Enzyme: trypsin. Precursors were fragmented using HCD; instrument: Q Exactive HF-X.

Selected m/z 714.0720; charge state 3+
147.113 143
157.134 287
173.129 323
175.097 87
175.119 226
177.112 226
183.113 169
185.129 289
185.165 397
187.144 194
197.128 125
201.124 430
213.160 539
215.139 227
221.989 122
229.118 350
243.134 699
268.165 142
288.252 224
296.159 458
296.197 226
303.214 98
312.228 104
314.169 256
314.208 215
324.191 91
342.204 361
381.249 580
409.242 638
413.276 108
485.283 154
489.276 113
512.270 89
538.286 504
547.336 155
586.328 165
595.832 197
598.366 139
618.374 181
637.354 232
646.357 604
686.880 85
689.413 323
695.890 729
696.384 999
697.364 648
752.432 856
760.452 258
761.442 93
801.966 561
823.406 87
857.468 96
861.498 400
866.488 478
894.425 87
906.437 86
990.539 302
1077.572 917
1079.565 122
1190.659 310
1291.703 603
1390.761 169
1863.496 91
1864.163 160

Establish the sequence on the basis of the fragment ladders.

Precursor m/z 714.0720 at 3+ works out to 2139.194 Da neutral mass.

y ladder (C-terminus first), start = water + proton (19.018):
y1 147.113: +128.095 = K
y2 303.214: +156.101 = R
y4 547.336: +244.122 = a gap (could be F + P, or L/I + M, in either order)
y5 618.374: +71.038 = A
y6 689.413: +71.039 = A
y7 760.452: +71.039 = A
y8 861.498: +101.046 = T
y9 990.539: +129.041 = E
y10 1077.572: +87.033 = S
y11 1190.659: +113.087 = L/I
y12 1291.703: +101.044 = T
y13 1390.761: +99.058 = V
MH+ - last y ion: 749.44 = a gap that this step does not resolve

Take a proton (1.007) as the start and read the b series from the N-terminus:
b 296.159: +295.152 = a gap that this step does not resolve
b 409.242: +113.083 = L/I
b 538.286: +129.044 = E
b 637.354: +99.068 = V

b 637.354 plus y 1390.761 differs from the neutral mass plus two protons by 113.09 = L/I

These singly charged ions give only part of the sequence: {295.152}LEVLVTLSETAAA{244.122}RK. Each L may be isoleucine.

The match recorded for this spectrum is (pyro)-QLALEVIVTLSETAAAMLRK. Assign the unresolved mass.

- (pyro)-QLA: calculated 295.153, observed 295.152
- ML: calculated 244.125, observed 244.122
Whole peptide: calculated 2139.197 Da, measured 2139.194.

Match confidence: confident, 99%
Labelled peaks: 1077.572 (y10); 752.432 (y14++); 695.890 (y13++); 243.134 (internal LE); 409.242 (b4); 646.357 (y12++); 1291.703 (y12); 381.249 (a4); 801.966 (y15++); 213.160 (internal VI); 538.286 (b5); 866.488 (y16++); 296.159 (b3); 201.124 (internal VT); 861.498 (y8); 185.165 (internal VI-CO); 342.204 (internal LEV); 229.118 (internal EV); 689.413 (y6); 173.129 (internal VT-CO); 1190.659 (y11); 990.539 (y9); 185.129 (internal LA); 157.134 (internal LA-CO); 760.452 (y7); 314.169 (internal ALE); 637.354 (b6); 215.139 (internal TL); 296.197 (internal IVT-H2O); 314.208 (internal IVT); 595.832 (y11++); 187.144 (internal TL-CO); 618.374 (y5); 183.113 (internal VT-H2O); 1390.761 (y13); 547.336 (y4); 147.113 (y1); 268.165 (a3); 197.128 (a2); 413.276 (internal VIVT); 312.228 (internal VIV); 303.214 (y2); 324.191 (internal LEV-H2O); 686.880 (y13-H2O++)